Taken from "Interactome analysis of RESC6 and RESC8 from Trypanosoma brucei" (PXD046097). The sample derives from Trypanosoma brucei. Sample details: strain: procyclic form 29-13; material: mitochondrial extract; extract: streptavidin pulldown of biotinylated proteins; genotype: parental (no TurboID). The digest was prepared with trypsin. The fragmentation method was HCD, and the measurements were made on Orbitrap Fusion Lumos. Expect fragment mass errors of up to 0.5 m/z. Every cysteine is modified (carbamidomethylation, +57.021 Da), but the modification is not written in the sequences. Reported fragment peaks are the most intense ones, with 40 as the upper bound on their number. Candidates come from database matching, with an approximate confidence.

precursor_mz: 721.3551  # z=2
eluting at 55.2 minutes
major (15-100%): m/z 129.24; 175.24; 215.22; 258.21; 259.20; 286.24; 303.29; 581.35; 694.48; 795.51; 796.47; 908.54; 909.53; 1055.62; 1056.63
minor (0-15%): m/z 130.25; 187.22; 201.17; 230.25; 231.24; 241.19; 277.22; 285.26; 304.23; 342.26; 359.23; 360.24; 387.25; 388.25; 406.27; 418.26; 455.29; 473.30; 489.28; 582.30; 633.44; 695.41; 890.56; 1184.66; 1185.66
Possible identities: {"GAEEFLTLYDQR": 0.99}
Modified residues: none
Calculated mass: 1440.6885 Da
Mass error: +4.9 ppm
Cleavages seen: 10 of 11
Protein match: DM10 domain-containing protein (Tb11.47.0006, Q387A9)
Organism: Trypanosoma brucei
Residues the ladder does not order: G1-A2
Fragment annotation: 303.29 -> y2, 795.51 -> y6, 908.54 -> y7, 1055.62 -> y8, 581.35 -> y4, 694.48 -> y5, 286.24 -> y2-NH3, 129.24 -> b2, 796.47 -> y6 M+1, 258.21 -> b3, 909.53 -> y7 M+1, 1056.63 -> y8 M+1, 175.24 -> y1, 1184.66 -> y9, 387.25 -> b4, 241.19 -> b3-NH3, 890.56 -> y7-H2O, 418.26 -> y3, 1185.66 -> y9 M+1, 695.41 -> y5 M+1, 230.25 -> a3, 285.26 -> y2-H2O, 582.30 -> y4 M+1, 359.23 -> a4